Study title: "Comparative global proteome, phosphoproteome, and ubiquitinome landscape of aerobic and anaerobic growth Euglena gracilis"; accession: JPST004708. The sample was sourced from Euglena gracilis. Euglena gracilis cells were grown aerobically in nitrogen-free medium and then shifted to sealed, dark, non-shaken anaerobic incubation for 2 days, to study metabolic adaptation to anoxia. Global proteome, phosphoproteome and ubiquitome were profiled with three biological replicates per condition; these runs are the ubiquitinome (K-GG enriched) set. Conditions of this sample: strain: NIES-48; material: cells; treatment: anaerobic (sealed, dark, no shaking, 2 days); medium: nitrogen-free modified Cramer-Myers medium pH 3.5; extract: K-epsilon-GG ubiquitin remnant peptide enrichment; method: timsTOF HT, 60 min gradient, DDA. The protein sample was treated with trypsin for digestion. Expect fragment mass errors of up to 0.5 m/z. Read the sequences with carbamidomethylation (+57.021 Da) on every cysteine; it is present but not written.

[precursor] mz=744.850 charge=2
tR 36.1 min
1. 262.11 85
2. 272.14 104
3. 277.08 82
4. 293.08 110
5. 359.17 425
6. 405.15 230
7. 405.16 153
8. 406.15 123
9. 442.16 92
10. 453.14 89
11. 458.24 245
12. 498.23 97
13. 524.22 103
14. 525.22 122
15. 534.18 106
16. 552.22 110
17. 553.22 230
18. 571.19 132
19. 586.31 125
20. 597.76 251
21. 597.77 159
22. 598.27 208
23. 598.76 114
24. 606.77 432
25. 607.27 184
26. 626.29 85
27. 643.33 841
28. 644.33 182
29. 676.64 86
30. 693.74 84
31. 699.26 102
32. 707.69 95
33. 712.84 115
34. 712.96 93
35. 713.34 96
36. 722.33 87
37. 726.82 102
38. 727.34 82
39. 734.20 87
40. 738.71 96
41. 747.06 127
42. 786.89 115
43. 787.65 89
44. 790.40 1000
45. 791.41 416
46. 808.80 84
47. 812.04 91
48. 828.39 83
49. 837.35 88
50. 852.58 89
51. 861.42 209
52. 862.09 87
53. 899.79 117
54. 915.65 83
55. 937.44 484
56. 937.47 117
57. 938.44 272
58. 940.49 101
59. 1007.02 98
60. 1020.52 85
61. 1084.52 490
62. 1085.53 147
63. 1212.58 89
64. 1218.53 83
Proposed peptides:
- FEQFM[Oxidation]FGQVSPR [very strong]
Modified residues: oxidation on M5 | Monoisotopic mass: 1487.6867 Da | Explained intensity: 54% | Bond coverage: 9 of 11 | Neutral mass: 1487.685 Da | Residues whose order the peaks leave open: F1-E2, P11-R12
Assignments: y2 at 272.14, y3 at 359.17, y4 at 458.24, y5 at 586.31, y6 at 643.33, y7 at 790.40, y8 at 937.44, y9 at 1084.52, y10 at 1212.58, y10^2 at 606.77, b2 at 277.08, b3 at 405.15, b4 at 552.22, b5 at 699.26, y6-17 at 626.29, b4-18 at 534.18, b6-18 at 828.39, a4 at 524.22, y6+i at 644.33, y7+i at 791.41, y9+i at 1085.53